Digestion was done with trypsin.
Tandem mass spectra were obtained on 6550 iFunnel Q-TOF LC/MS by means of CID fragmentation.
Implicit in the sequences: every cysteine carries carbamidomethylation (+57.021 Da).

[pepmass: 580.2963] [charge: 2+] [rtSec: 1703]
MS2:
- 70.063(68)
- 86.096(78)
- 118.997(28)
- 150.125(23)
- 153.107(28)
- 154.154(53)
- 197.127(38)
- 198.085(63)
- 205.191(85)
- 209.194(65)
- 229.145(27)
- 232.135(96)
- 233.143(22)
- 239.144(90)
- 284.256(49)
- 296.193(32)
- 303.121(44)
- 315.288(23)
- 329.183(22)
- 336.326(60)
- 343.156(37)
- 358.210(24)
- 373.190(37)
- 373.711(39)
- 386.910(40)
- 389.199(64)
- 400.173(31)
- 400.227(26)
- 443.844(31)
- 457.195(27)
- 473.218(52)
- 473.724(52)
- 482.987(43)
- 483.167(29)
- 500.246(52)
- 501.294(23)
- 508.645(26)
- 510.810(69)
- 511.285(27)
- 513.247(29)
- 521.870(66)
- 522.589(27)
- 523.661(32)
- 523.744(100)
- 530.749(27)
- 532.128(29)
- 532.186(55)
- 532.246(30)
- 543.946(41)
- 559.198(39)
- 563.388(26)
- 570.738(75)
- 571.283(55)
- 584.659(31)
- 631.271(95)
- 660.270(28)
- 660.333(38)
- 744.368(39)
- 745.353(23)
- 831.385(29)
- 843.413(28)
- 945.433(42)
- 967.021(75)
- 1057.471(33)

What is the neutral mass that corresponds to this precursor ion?
1158.578 Da, found by subtracting 1.00728 from the m/z and multiplying the difference by 2.

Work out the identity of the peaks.
232.135 y2 +GR; 500.246 y4 +MH; 631.271 y5 +M; 744.368 y6 +L; 831.385 y7 +S; 945.433 y8 +N; 473.218 y8(2+); 523.744 y9(2+) +T; 329.183 b3 +LTN; 660.333 b6 +SLM; 197.127 b2-H2O; 511.285 b5-H2O; 571.283 prec-H2O(2+); 86.096 imm. L/I; 473.724 y8(2+) iso1

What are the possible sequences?
1. LTNSLMMHGR	90%

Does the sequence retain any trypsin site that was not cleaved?
No.

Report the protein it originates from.
40S ribosomal protein S5 (L484_012437, W9RQK6, Morus notabilis), residues 72 to 81 (not unique: other genes encoding it, 1).

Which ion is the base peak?
Identity of m/z 523.744: y9(2+) - the last 9 residues (TNSLMMHGR), charge 2+.